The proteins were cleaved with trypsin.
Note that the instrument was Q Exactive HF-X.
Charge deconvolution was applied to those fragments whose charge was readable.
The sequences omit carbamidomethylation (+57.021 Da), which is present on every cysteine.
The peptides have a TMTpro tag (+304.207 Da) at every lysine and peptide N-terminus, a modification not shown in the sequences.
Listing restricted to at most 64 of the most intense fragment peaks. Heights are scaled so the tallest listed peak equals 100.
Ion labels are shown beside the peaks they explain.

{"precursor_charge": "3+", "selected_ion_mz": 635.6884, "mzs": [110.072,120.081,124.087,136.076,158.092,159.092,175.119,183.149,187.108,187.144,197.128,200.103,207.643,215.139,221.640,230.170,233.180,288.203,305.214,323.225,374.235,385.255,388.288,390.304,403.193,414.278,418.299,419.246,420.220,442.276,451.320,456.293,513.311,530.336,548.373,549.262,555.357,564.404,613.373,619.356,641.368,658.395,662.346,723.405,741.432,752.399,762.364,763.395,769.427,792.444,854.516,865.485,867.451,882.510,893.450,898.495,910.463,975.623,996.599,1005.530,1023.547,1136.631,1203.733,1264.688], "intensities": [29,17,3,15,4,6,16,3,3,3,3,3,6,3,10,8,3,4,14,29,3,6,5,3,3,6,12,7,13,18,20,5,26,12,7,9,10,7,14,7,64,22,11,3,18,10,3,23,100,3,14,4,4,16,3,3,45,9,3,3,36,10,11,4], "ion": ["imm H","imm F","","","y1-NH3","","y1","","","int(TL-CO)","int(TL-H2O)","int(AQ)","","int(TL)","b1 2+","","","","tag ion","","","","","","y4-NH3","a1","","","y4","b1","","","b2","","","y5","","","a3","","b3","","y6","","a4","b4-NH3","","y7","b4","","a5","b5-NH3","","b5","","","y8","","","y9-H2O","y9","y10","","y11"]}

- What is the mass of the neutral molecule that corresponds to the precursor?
  Taking the proton mass 1.00728 off the m/z and then multiplying by 3 gives 1904.043 Da.

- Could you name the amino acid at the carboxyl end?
  Arginine (R).

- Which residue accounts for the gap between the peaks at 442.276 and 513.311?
  Observed difference: 71.035. Matching residue: alanine (A). Residue mass: 71.037.

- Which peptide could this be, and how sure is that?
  {"HAQQILFTLESGTR": 0.99}

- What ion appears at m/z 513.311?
  You are looking at b2 at m/z 513.311, which corresponds to the first 2 residues (HA), charge 1+.

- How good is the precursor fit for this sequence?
  From the calculated m/z, 635.6886, an error of -0.4 ppm follows.

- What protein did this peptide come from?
  Collagen alpha-1(XIV) chain (COL14A1, A0A9F2R2P9), residues 1132 to 1145.

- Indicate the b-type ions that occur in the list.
  b1, b2, b3, b4 and b5.